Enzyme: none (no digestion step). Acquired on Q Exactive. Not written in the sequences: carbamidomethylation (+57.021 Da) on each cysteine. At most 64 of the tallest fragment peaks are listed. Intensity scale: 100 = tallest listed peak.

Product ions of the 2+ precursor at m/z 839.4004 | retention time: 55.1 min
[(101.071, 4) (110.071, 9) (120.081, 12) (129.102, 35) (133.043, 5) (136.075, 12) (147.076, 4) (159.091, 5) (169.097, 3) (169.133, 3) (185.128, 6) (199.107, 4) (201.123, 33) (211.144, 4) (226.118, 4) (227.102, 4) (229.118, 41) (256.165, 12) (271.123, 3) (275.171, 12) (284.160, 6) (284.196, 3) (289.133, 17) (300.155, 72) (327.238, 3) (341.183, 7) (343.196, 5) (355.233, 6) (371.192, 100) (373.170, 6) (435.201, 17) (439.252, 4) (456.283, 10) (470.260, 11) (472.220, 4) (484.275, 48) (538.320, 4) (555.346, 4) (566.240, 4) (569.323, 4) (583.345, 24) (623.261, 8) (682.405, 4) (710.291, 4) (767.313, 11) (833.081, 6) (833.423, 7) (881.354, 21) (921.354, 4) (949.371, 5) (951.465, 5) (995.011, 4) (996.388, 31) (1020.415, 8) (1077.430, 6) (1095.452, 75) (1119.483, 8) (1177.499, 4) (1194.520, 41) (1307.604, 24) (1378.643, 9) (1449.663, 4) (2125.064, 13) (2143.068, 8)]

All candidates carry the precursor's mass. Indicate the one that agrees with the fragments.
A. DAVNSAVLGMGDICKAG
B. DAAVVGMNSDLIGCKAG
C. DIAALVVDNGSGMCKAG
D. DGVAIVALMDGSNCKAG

Candidate C. b and y ions matched to peaks: 3 for A, 4 for B, 19 for C and 3 for D.

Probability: 99%
Peak assignments: {"371.192": "b4", "1095.452": "y11", "300.155": "b3", "484.275": "b5", "229.118": "b2", "1194.520": "y12", "201.123": "a2", "996.388": "y10", "1307.604": "y13", "583.345": "b6", "881.354": "y9", "289.133": "internal CK", "435.201": "y4", "275.171": "y3", "256.165": "internal IAA", "767.313": "y8", "456.283": "a5", "1378.643": "y14", "623.261": "y6", "185.128": "internal IA", "355.233": "internal AALV", "343.196": "a4", "133.043": "immonium C(cam)", "710.291": "y7", "1177.499": "y12-NH3", "147.076": "y2", "566.240": "y5", "555.346": "a6", "682.405": "b7", "284.196": "internal ALV"}